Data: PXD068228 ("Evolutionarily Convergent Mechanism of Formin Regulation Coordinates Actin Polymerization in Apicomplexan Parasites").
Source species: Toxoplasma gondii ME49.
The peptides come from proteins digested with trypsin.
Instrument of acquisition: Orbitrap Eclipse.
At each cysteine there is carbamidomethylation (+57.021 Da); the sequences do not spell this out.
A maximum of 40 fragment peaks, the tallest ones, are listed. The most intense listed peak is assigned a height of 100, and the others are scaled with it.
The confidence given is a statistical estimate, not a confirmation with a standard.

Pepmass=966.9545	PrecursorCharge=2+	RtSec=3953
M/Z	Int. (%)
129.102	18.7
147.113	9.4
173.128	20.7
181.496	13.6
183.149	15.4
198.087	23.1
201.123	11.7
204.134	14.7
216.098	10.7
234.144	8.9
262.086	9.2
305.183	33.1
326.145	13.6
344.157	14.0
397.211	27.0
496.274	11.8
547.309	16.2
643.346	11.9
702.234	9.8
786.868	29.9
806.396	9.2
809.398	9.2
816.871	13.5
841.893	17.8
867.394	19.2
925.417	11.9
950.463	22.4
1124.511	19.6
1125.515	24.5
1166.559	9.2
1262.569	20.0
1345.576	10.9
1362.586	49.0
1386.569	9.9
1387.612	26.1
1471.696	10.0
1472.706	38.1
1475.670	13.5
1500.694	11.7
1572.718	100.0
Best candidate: TVTCPLHDAEFDLETGK
Certainty: 0.99
Competing matches: none
Elemental formula: C83H129N21O30S; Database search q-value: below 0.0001; From protein: Pyridine nucleotide-disulfide oxidoreductase domain-containing protein (TGME49_207620, A0A125YZL8); Observed mass: 1931.894 Da; Order not shown by the fragments: T1-V2, T3-C4, P5-H7, D8-E10, F11-D12, L13-E14
Interpreted peaks: 305.18 (y3) | 1125.52 (b10 M+1) | 173.13 (a2) | 1124.51 (b10) | 129.10 (y1-H2O) | 547.31 (y5) | 204.13 (y2) | 201.12 (b2) | 1471.70 (y13) | 147.11 (y1) | 809.40 (b7)